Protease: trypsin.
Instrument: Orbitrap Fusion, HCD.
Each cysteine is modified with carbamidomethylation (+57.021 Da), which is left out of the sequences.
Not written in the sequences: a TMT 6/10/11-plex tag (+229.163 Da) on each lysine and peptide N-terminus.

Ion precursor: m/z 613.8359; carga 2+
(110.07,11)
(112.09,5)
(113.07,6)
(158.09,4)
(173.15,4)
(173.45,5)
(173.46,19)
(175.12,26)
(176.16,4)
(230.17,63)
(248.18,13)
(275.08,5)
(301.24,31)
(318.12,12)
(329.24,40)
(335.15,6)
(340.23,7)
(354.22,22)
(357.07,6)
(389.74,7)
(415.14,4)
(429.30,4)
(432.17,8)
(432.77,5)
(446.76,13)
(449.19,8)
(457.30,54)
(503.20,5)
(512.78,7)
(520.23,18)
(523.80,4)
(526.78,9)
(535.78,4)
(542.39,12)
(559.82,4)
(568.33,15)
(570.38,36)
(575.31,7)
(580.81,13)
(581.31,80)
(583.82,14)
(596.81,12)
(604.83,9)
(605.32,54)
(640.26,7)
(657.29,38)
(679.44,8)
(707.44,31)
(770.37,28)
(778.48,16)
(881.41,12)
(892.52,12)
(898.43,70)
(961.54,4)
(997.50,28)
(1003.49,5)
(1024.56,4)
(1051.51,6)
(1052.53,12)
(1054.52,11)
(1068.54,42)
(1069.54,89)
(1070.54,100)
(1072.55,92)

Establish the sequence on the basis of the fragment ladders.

With a charge of 2+, the precursor at m/z 613.8359 amounts to 1225.657 Da as a neutral molecule.

The y ladder begins at 19.018 (water plus a proton) and is read from the C-terminus:
y1 175.12: +156.10 = R
y2 335.15: +160.03 = C(+57.02)
y3 449.19: +114.04 = N
y4 520.23: +71.04 = A
y5 657.29: +137.06 = H
y6 770.37: +113.08 = L/I
y7 898.43: +128.06 = Q
From: last y ion; to: whole peptide (MH+); difference: 328.23 = V with the terminal +229.16

For the b series, read from the N-terminus and start from a proton (1.007):
b1 329.24: +328.23 = V with the terminal +229.16
b2 457.30: +128.06 = Q
b3 570.38: +113.08 = L/I
b4 707.44: +137.06 = H
b5 778.48: +71.04 = A
b6 892.52: +114.04 = N
From the last b ion up to MH+ less water: 316.13 = maybe C(+57.02) + R; order not shown

Peptide matched to the spectrum: VQIHANCR, computed mass 1225.655 Da. The masses do not tell L from I, so that choice is not read from the ladders.

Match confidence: firm
Fragment matches: 110.07 is H immonium, 112.09 is R-NH3 immonium, 158.09 is y1-NH3, 175.12 is y1, 230.17 is whole tag, 275.08 is int NC, 301.24 is a1, 318.12 is y2-NH3, 329.24 is b1, 335.15 is y2, 354.22 is b4^2, 389.74 is b5^2, 429.30 is a2, 432.17 is y3-NH3, 446.76 is b6^2, 449.19 is y3, 457.30 is b2, 503.20 is y4-NH3, 520.23 is y4, 526.78 is b7^2, 542.39 is a3, 570.38 is b3, 604.83 is precursor-H2O^2, 605.32 is precursor-NH3^2, 640.26 is y5-NH3, 657.29 is y5, 679.44 is a4, 707.44 is b4, 770.37 is y6, 778.48 is b5, 881.41 is y7-NH3, 892.52 is b6, 898.43 is y7